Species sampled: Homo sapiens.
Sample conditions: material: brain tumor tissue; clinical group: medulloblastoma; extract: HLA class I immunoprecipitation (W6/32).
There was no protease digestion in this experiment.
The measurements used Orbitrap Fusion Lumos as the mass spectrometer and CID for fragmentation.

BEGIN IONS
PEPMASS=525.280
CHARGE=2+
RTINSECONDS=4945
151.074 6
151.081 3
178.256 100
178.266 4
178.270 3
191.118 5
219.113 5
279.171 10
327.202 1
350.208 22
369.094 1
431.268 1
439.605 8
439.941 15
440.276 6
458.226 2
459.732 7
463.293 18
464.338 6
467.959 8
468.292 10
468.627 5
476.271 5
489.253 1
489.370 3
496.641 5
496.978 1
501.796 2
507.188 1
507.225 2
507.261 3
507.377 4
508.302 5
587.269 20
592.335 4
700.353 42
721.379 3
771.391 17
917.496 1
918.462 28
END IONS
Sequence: SLQEEIAFL (very strong, 99%)
PTMs: none | Molecular formula: C48H76N10O16 | Calculated monoisotopic mass: 1048.5441 Da | Explained intensity: 45% | Backbone bonds with an ion: 6 of 8 | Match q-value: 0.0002 | Species: Homo sapiens
Peak identities: 279.171 (y2) | 350.208 (y3) | 463.293 (y4) | 592.335 (y5) | 721.379 (y6) | 458.226 (b4) | 587.269 (b5) | 700.353 (b6) | 771.391 (b7) | 918.462 (b8) | 191.118 (internal AF-CO) | 219.113 (internal AF)